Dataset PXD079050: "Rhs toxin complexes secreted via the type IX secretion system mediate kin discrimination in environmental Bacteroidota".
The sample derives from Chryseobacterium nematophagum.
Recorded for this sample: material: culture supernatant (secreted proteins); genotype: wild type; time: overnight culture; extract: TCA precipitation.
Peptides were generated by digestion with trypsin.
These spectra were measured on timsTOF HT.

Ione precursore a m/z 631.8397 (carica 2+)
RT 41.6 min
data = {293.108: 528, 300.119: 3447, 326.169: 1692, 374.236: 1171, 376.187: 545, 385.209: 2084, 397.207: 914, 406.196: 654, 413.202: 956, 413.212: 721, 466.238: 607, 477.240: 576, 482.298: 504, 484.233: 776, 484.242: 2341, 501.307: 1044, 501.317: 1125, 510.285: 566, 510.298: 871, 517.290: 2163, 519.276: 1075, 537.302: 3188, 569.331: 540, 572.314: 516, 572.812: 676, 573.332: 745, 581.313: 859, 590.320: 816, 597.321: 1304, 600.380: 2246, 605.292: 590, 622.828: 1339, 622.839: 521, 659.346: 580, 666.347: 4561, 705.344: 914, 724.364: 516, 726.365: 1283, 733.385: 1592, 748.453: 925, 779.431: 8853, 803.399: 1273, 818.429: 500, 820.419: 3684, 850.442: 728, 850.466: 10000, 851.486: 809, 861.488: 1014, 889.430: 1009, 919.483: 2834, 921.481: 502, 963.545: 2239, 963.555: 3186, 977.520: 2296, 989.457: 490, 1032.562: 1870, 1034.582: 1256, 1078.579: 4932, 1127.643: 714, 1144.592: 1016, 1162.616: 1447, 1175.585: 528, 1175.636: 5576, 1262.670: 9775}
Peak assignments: 374.236 (y3 +INK), 590.320 (y5 +ES), 1078.579 (y9), 1175.636 (y10 +P), 889.430 (b8), 572.314 (y5-H2O), 622.828 (p-H2O^2), 1262.670 (p)
Call: SPFDIIESINK (75%); or SPDFIIESINK (15%)
Precursor neutral mass: 1261.665 Da